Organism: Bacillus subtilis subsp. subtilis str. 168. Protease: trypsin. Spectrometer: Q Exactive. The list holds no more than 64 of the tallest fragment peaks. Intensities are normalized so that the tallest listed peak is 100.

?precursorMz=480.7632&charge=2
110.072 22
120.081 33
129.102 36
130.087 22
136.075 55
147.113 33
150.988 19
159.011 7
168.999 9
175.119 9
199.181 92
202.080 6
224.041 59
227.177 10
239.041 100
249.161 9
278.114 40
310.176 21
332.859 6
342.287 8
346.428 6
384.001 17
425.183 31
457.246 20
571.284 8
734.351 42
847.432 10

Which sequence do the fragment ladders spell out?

The precursor ion at m/z 480.7632 carries charge 2+, so its neutral mass is 959.512 Da.

y series, C-terminal end first, starting from the mass of water plus a proton (19.018):
y1 147.113: +128.095 = K
y2 310.176: +163.063 = Y
y3 457.246: +147.070 = F
y4 571.284: +114.038 = N
y5 734.351: +163.067 = Y
y6 847.432: +113.081 = L/I
The last y ion falls 113.09 short of MH+, which corresponds to L/I

So the match is LLYNFYK, and its mass works out to 959.512 Da. Caveat: nothing in these steps tells L from I.

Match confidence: very high
Peak annotations: 120.081 immonium F, 129.102 y1-H2O, 130.087 y1-NH3, 136.075 immonium Y, 147.113 y1, 199.181 a2, 227.177 b2, 278.114 internal YN, 310.176 y2, 425.183 internal YNF, 457.246 y3, 571.284 y4, 734.351 y5, 847.432 y6